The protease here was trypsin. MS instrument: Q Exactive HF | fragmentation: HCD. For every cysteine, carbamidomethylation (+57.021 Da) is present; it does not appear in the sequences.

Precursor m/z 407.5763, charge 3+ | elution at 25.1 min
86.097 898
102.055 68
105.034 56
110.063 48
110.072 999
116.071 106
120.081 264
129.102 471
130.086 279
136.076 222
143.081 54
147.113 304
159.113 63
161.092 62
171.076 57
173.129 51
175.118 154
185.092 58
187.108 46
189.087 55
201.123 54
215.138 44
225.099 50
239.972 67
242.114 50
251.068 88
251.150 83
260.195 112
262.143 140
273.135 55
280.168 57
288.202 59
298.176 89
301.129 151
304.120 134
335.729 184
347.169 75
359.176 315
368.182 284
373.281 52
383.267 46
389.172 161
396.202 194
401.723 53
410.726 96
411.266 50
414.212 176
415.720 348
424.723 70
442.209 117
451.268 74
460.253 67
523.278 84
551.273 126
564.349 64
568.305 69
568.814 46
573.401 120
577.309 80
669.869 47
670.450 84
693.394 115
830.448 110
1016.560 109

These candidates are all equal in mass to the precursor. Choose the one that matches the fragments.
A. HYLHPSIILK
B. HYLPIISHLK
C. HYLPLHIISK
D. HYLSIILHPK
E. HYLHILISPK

Answer: A, HYLHPSIILK. How many b and y ions does each candidate match? 11 for A, 4 for B, 3 for C, 3 for D and 6 for E.

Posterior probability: 99%
Peaks accounted for: immonium L/I (86.097), immonium H (110.072), y1-18 (129.102), y1-17 (130.086), immonium Y (136.076), y1 (147.113), int. SI-28 (173.129), int. PS (185.092), int. SI (201.123), int. LH (251.150), y2 (260.195), a2 (273.135), int. PSI-18 (280.168), int. PSI (298.176), b2 (301.129), y6^2+ (335.729), b6-18^2+ (359.176), b6^2+ (368.182), y3 (373.281), b3-18 (396.202), b3 (414.212), b7-18^2+ (415.720), b7^2+ (424.723), a4 (523.278), b4 (551.273), y5 (573.401), y6 (670.450)